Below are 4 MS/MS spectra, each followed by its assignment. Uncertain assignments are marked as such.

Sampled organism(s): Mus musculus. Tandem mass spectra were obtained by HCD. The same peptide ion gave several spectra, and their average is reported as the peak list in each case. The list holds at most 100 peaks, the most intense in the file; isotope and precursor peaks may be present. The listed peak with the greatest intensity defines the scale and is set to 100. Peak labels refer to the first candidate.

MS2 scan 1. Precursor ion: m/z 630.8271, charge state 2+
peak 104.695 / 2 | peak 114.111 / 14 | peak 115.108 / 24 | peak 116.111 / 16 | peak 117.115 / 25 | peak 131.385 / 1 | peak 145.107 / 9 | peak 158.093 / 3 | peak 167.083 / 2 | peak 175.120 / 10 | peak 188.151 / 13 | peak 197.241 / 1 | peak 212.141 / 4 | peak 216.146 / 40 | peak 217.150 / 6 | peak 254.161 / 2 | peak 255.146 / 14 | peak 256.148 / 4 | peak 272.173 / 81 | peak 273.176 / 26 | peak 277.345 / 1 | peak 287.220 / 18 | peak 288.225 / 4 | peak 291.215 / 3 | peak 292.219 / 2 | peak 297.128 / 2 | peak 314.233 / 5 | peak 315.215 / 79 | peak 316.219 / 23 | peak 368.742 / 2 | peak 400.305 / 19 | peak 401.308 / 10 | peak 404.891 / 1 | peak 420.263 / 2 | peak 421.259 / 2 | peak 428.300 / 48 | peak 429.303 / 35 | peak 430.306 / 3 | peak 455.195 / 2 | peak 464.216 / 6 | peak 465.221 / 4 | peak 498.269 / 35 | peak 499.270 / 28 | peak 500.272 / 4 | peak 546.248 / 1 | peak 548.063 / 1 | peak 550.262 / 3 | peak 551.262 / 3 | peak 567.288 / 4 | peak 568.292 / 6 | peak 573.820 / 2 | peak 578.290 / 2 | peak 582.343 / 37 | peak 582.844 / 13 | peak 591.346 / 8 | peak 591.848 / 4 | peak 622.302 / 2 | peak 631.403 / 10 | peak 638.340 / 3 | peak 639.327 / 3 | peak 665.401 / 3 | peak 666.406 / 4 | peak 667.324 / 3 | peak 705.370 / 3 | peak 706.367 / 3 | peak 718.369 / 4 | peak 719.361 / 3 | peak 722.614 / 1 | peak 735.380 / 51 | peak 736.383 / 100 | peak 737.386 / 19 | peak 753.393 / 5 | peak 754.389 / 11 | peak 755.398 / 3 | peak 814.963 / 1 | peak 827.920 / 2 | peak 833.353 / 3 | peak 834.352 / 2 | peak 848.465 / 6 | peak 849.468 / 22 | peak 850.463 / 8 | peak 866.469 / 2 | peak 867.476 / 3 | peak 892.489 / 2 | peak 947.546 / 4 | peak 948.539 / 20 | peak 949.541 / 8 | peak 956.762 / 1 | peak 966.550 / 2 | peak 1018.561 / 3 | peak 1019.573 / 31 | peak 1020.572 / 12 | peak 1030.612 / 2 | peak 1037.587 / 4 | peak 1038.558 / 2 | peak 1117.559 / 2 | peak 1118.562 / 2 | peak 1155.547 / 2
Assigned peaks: 114.11 tag reporter | 115.11 tag reporter | 116.11 tag reporter | 117.12 tag reporter | 145.11 cleaved tag | 158.09 y1-NH3 | 175.12 y1 | 188.15 a1 | 216.15 b1 | 217.15 b1 M+1 | 254.16 y2-H2O | 255.15 y2-NH3 | 256.15 y2-NH3 M+1 | 272.17 y2 | 273.18 y2 M+1 | 287.22 a2 | 288.23 a2 M+1 | 315.22 b2 | 316.22 b2 M+1 | 400.31 a3 | 401.31 a3 M+1 | 428.30 b3 | 498.27 y4 | 567.29 y5-H3PO4 | 735.38 y7-H3PO4 | 833.35 y7 | 834.35 y7 M+1 | 848.47 y8-H3PO4
Top hit: [+144.1021]-AVLPAS[+79.9663]PEPR (prob. 99%)
Formula: C50[13C]3H90N14[15N]O18P

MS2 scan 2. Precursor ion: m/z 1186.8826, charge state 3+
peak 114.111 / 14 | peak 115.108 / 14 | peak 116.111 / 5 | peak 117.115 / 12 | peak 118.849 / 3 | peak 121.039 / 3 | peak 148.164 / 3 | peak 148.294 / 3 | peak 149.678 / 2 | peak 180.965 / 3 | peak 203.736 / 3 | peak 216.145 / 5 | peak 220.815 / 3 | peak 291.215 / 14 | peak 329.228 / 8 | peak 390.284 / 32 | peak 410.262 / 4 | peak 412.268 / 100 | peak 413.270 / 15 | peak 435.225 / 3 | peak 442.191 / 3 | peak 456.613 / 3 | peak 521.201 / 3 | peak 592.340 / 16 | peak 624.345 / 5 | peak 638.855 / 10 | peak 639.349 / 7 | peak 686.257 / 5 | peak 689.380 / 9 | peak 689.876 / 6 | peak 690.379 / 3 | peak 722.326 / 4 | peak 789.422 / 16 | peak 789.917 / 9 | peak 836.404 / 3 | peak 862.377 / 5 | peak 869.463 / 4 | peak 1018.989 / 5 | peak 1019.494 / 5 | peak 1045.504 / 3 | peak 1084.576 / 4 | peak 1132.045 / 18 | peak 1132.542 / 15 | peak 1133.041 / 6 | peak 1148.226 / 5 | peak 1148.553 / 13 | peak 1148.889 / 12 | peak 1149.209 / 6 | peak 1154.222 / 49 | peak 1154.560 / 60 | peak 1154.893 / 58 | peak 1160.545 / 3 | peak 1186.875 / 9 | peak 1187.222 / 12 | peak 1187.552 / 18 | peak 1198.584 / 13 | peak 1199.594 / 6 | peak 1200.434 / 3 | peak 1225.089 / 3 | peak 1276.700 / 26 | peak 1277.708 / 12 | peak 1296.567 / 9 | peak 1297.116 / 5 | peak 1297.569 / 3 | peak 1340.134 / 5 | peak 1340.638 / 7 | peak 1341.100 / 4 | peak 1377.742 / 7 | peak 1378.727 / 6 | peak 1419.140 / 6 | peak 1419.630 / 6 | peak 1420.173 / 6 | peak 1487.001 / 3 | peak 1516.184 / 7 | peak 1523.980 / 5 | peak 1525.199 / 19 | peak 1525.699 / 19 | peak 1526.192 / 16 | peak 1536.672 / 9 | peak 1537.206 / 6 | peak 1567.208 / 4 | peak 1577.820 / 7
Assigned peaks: 114.11 tag reporter | 115.11 tag reporter | 116.11 tag reporter | 117.12 tag reporter | 216.15 b1 | 291.22 y1 | 329.23 b2 | 390.28 y2 | 412.27 b3-H3PO4 | 413.27 b3-H3PO4 M+1 | 442.19 PESQ internal | 592.34 y4 | 624.35 b5-H3PO4 | 638.86 y9 2+ | 639.35 y9 2+ M+1 | 686.26 PESQED internal | 689.38 y10 2+ | 689.88 y10 2+ M+1 | 690.38 y10 2+ M+2 | 722.33 b5 | 789.42 y12 2+ | 789.92 y12 2+ M+1 | 836.40 y6 | 862.38 b7-H2O | 869.46 b8-H3PO4 | 1018.99 y16 2+ | 1019.49 y16 2+ M+1 | 1132.05 y18 2+ | 1132.54 y18 2+ M+1 | 1133.04 y18 2+ M+2 | 1154.22 parent-H3PO4 3+ | 1154.56 parent-H3PO4 3+ M+1 | 1154.89 parent-H3PO4 3+ M+2 | 1186.88 parent 3+ | 1187.22 parent 3+ M+1 | 1187.55 parent 3+ M+2 | 1198.58 b12-H3PO4 | 1199.59 b12-H3PO4 M+1 | 1276.70 y9 | 1277.71 y9 M+1 | 1296.57 b12 | 1297.57 b12 M+1 | 1340.13 y23 2+ | 1340.64 y23 2+ M+1 | 1377.74 y10 | 1378.73 y10 M+1 | 1419.14 y25 2+ | 1419.63 y25 2+ M+1 | 1516.18 y27-H2O 2+ | 1525.20 y27 2+ | 1525.70 y27 2+ M+1 | 1526.19 y27 2+ M+2 | 1577.82 y12
Top hit: [+144.1021]-ALT[+79.9663]PDSASSGANPESQEDAETPAK[+144.1021]EDSDVK[+144.1021] (prob. 99%)
Formula: C135[13C]9H233N37[15N]3O62P

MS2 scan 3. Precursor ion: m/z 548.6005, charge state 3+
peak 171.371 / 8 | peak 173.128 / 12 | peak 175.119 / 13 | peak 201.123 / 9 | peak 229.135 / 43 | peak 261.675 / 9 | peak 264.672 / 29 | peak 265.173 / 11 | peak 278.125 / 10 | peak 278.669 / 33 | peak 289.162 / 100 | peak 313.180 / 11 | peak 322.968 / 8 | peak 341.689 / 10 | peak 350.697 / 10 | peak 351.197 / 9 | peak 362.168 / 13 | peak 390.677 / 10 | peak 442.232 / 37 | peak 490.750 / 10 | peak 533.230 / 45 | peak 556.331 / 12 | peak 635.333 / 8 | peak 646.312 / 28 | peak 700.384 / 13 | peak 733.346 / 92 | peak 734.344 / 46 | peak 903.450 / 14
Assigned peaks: 173.13 IS-CO internal | 175.12 y1 | 201.12 IS internal | 229.14 b3-H3PO4 2+ | 278.13 b3 2+ | 278.67 b4-H3PO4 2+ | 289.16 y2 | 350.70 b6-H3PO4 2+ | 351.20 b6-H3PO4 2+ M+1 | 362.17 b5-H2O 2+ | 390.68 b6-H2O 2+ | 533.23 y4 | 556.33 b4-H3PO4 | 646.31 y5 | 700.38 b6-H3PO4 | 733.35 y6 | 734.34 y6 M+1 | 903.45 y8
Top hit: [+144.1021]-RSS[+79.9663]VSGISLEDNR (prob. 70%) / [+144.1021]-RS[+79.9663]SVSGISLEDNR (prob. 30%)
The fragments leave the site open.

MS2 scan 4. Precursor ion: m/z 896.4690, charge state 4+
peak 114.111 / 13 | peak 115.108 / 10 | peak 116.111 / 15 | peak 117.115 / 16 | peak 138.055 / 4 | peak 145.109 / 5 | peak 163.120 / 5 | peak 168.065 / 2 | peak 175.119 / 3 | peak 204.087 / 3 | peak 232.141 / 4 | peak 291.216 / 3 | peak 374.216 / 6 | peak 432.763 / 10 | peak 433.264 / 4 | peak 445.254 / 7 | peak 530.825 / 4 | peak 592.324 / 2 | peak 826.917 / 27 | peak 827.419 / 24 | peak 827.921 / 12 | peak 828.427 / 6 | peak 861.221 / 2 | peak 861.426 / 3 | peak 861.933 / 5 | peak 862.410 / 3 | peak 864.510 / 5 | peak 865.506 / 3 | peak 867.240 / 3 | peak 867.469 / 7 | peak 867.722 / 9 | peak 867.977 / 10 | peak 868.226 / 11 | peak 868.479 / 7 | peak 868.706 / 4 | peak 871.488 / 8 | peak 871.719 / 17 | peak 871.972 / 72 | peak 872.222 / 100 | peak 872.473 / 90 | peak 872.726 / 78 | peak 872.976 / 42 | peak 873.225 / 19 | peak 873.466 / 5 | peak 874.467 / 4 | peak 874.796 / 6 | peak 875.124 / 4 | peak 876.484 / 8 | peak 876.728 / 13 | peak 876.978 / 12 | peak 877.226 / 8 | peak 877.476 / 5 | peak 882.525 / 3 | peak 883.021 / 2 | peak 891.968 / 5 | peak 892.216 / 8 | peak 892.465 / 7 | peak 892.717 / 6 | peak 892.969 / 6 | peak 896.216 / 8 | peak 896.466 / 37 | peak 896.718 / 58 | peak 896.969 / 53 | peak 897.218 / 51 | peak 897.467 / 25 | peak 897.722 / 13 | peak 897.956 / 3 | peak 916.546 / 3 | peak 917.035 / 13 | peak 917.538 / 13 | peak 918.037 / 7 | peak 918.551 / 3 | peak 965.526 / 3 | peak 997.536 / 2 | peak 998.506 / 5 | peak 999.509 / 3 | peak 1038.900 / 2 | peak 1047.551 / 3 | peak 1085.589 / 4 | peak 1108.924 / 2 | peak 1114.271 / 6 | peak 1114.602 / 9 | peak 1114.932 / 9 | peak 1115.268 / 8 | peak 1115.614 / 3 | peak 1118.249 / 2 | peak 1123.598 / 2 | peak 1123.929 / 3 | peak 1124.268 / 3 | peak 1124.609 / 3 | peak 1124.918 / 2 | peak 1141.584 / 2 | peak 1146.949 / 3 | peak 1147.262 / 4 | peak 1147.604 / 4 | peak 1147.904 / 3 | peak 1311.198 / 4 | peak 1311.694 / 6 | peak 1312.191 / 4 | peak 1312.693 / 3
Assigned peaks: 114.11 tag reporter | 115.11 tag reporter | 116.11 tag reporter | 117.12 tag reporter | 145.11 cleaved tag | 175.12 y1 | 232.14 b1 | 374.22 b3 | 432.76 b6 2+ | 433.26 b6 2+ M+1 | 445.25 b4 | 530.83 b8 2+ | 592.32 b5 | 826.92 y15 2+ | 827.42 y15 2+ M+1 | 827.92 y15 2+ M+2 | 828.43 y15 2+ M+3 | 861.43 y16-H3PO4 2+ | 861.93 y16-H3PO4 2+ M+1 | 864.51 b6 | 865.51 b6 M+1 | 871.97 parent-H3PO4 4+ | 872.22 parent-H3PO4 4+ M+1 | 872.47 parent-H3PO4 4+ M+2 | 872.73 parent-H3PO4 4+ M+3 | 882.53 b14 2+ | 883.02 b14 2+ M+1 | 891.97 parent-H2O 4+ | 892.22 parent-NH3 4+ | 892.47 parent-NH3 4+ M+1 | 892.72 parent-NH3 4+ M+2 | 892.97 parent-NH3 4+ M+3 | 896.47 parent 4+ | 896.72 parent 4+ M+1 | 896.97 parent 4+ M+2 | 897.22 parent 4+ M+3 | 917.04 b15-H3PO4 2+ | 917.54 b15-H3PO4 2+ M+1 | 918.04 b15-H3PO4 2+ M+2 | 918.55 b15-H3PO4 2+ M+3 | 997.54 y17-H3PO4 2+ | 998.51 y10 | 999.51 y10 M+1 | 1311.20 y24-H3PO4 2+ | 1311.69 y24-H3PO4 2+ M+1 | 1312.19 y24-H3PO4 2+ M+2 | 1312.69 y24-H3PO4 2+ M+3
Top hit: [+144.1021]-SAAAFK[+144.1021]PVGSTSVK[+144.1021]S[+79.9663]PSWQRPNQAAPSTGR (prob. 98%)
Formula: C145[13C]9H249N45[15N]3O48P